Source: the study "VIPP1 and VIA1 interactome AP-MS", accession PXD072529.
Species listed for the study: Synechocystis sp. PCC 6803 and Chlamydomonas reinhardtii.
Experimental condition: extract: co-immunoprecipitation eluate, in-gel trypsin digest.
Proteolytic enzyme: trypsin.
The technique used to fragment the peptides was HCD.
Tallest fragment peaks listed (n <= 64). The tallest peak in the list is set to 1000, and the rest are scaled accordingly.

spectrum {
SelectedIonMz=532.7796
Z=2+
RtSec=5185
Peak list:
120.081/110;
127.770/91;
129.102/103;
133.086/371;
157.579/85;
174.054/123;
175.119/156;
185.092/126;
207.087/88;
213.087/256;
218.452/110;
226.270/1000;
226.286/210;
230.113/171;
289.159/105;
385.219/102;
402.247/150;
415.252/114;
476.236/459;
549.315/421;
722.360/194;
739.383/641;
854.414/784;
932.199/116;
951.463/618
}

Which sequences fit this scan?
#1 IPDW[Trp->Kynurenin]FLNR - 0.90

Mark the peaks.
175.119 is y1, 289.159 is y2, 402.247 is y3, 549.315 is y4, 739.383 is y5, 854.414 is y6, 951.463 is y7, 476.236 is y7^2, 385.219 is y3-NH3, 722.360 is y5-NH3, 185.092 is PD-CO internal, 213.087 is PD internal, 120.081 is F immonium

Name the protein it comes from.
Small ribosomal subunit protein uS13 (RPS18, P49202, Chlamydomonas reinhardtii), residues 80 to 87; the same sequence is also encoded elsewhere (other genes: 1).